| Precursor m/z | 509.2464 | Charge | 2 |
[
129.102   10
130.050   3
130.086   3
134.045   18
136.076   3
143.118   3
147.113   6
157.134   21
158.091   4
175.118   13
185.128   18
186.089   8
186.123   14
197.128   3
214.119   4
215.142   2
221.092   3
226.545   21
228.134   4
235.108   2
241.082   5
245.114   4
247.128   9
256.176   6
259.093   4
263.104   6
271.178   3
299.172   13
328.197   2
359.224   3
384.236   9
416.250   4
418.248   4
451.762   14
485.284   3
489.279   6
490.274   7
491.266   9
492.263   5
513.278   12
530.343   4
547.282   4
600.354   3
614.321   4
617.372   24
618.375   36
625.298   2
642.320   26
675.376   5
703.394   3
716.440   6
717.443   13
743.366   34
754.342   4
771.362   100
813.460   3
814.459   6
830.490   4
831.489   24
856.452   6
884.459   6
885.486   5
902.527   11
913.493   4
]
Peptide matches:
1. RVQEEEID	firm
Chemical formula: C41H68N12O18 | Intensity explained: 36% | Cleavages seen: 6 of 7 | Source protein: Hydrogenase, Fe-only (Ferpe_0862, H9UBT3) | Order not fixed by the main ion series: R1-V2
Annotation:
[
129.102   10 = ?
130.050   3 = ?
130.086   3 = ?
134.045   18 = y1+
136.076   3 = ?
143.118   3 = ?
147.113   6 = ?
157.134   21 = ?
158.091   4 = ?
175.118   13 = ?
185.128   18 = ?
186.089   8 = ?
186.123   14 = ?
197.128   3 = ?
214.119   4 = ?
215.142   2 = ?
221.092   3 = ?
226.545   21 = ?
228.134   4 = ?
235.108   2 = ?
241.082   5 = ?
245.114   4 = ?
247.128   9 = y2+
256.176   6 = b2+
259.093   4 = ?
263.104   6 = ?
271.178   3 = ?
299.172   13 = ?
328.197   2 = ?
359.224   3 = ?
384.236   9 = b3+
416.250   4 = ?
418.248   4 = ?
451.762   14 = ?
485.284   3 = a4+
489.279   6 = ?
490.274   7 = ?
491.266   9 = ?
492.263   5 = ?
513.278   12 = b4+
530.343   4 = ?
547.282   4 = ?
600.354   3 = ?
614.321   4 = a5+
617.372   24 = ?
618.375   36 = ?
625.298   2 = b5-NH3+
642.320   26 = b5+
675.376   5 = ?
703.394   3 = ?
716.440   6 = ?
717.443   13 = ?
743.366   34 = a6+
754.342   4 = b6-NH3+
771.362   100 = b6+
813.460   3 = ?
814.459   6 = ?
830.490   4 = ?
831.489   24 = ?
856.452   6 = ?
884.459   6 = ?
885.486   5 = ?
902.527   11 = ?
913.493   4 = ?
]

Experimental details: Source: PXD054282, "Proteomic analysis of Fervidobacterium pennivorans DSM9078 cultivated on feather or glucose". Biological source: Fervidobacterium pennivorans DSM 9078. The sample: strain: DSM 9078; genome: CP003260. Cleavage enzyme: trypsin. MS instrument: Orbitrap Exploris 480.